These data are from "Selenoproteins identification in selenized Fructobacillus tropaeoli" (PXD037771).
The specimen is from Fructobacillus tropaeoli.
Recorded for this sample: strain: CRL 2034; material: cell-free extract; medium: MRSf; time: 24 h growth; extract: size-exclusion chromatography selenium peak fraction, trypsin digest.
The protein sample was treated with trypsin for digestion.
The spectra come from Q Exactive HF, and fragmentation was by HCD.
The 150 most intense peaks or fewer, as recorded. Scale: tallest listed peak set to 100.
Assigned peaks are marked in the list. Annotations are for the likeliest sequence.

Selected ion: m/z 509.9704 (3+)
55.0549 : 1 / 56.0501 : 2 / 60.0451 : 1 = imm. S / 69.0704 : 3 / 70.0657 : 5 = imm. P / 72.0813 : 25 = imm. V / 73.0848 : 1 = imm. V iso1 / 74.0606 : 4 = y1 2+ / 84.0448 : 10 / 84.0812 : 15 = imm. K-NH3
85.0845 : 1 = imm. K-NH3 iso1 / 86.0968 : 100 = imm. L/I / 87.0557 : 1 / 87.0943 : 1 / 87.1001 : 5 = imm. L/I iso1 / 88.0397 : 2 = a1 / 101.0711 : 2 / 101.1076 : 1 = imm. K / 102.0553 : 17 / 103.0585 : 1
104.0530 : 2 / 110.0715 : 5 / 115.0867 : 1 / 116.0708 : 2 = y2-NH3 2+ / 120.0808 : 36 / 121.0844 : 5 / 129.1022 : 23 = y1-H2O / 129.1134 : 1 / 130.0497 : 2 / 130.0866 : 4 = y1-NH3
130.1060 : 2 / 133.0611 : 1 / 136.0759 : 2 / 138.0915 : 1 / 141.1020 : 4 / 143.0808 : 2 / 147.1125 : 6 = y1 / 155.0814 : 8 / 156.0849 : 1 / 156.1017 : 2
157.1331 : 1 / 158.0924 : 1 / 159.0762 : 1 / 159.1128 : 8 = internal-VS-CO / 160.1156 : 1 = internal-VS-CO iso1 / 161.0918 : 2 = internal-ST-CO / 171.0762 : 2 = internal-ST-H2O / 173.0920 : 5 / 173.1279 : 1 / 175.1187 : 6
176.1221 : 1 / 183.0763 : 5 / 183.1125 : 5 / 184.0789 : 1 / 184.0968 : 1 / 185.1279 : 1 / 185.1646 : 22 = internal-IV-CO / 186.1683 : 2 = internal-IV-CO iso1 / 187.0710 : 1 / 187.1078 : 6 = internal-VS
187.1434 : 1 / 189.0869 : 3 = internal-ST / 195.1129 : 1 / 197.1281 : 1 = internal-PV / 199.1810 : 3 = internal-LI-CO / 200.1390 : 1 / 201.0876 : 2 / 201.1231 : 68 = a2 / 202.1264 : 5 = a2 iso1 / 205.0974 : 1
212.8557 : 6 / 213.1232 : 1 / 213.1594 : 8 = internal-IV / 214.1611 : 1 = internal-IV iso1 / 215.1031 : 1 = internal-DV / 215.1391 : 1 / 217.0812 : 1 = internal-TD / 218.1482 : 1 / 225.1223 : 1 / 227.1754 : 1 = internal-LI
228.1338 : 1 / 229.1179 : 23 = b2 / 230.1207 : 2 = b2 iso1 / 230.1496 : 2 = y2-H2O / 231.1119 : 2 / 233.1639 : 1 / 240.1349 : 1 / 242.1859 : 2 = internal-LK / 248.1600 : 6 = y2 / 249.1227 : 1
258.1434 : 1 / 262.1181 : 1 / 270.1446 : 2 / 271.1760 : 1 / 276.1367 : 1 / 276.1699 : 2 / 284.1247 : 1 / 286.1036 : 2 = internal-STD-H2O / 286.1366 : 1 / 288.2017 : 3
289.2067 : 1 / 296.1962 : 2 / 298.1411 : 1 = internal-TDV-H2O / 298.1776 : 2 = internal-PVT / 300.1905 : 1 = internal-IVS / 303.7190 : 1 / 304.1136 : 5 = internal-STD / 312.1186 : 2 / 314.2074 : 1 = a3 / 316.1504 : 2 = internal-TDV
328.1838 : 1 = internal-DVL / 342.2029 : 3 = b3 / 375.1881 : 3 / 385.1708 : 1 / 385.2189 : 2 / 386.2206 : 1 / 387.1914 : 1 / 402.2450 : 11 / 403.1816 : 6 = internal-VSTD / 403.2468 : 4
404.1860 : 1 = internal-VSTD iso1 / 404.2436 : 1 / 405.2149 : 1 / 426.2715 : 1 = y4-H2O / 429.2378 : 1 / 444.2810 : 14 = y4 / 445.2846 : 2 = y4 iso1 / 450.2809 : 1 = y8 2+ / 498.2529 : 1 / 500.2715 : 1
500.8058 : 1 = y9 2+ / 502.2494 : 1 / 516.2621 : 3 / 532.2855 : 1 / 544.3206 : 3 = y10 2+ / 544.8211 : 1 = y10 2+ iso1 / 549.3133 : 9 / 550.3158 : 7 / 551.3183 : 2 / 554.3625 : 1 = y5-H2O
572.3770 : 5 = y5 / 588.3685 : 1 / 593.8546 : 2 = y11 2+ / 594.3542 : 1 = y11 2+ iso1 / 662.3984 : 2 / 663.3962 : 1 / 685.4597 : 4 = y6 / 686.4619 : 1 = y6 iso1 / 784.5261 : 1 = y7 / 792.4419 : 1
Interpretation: DLIVSTDVLKPVTK
Assignment confidence: firm, 99%
Other possibilities: none
Chemical formula: C69H122N16O22; Mass error: -1.7 ppm; Bonds covered: 11 of 13; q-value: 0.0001; Neutral mass: 1526.889 Da; Residues whose order the peaks leave open: D1-L2, P11-V12